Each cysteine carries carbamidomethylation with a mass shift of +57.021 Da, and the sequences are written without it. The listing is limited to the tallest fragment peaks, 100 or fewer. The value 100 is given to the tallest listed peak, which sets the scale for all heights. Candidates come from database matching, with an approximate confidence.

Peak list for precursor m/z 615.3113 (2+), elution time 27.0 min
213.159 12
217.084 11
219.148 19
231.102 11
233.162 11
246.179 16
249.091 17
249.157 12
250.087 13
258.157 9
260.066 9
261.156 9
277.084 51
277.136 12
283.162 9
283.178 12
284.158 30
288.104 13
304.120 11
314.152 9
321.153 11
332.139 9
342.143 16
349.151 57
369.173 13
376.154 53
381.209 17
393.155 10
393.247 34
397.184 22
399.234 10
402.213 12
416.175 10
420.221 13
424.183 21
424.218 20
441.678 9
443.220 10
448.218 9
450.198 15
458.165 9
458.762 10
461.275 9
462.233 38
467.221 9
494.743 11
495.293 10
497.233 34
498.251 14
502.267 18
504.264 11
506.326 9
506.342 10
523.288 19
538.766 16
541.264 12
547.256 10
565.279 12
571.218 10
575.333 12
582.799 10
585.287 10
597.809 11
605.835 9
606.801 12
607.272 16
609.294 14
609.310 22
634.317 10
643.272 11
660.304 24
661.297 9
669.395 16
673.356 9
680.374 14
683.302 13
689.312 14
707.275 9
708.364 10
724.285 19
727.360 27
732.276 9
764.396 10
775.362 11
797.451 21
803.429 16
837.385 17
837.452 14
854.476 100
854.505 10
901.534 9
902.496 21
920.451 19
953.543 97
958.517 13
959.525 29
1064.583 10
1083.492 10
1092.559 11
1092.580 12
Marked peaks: 854.476: y7, 953.543: y8, 349.151: int(GQY), 376.154: b3, 277.084: b2, 462.233: int(GQYI), 393.247: y3, 497.233: b5-CH4SO, 797.451: y6, 424.218: int(YIF), 523.288: int(YIFV), 920.451: b8-CH4SO, 724.285: b6, 249.091: a2, 837.385: b7, 669.395: y5, 246.179: y2, 837.452: y7-NH3, 369.173: b4-CH4SO, 606.801: precursor-NH3++, 399.234: y6++, 1064.583: y9-H2O, 448.218: int(VGQY), 506.326: y4, 707.275: b6-NH3
Peptide call: M(ox)EVGQYIFVK, 0.99
Theoretical neutral mass: 1228.6162 Da | Error: -6.6 ppm | Bonds covered: 7 of 9 | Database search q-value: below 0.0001 | Protein match: NADPH oxidase 2 (Cybb, Q61093) | Position in protein: 319-328

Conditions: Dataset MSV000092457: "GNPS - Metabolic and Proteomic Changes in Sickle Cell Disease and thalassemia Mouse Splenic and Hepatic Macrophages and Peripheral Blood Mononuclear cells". Sample species: Mus musculus. Sample details: material: spleen macrophages; health: beta-thalassemia; genotype: Hbbth3/+ (heterozygous beta1/beta2 globin deletion). The sample was digested using trypsin. These spectra were measured on timsTOF Pro 2.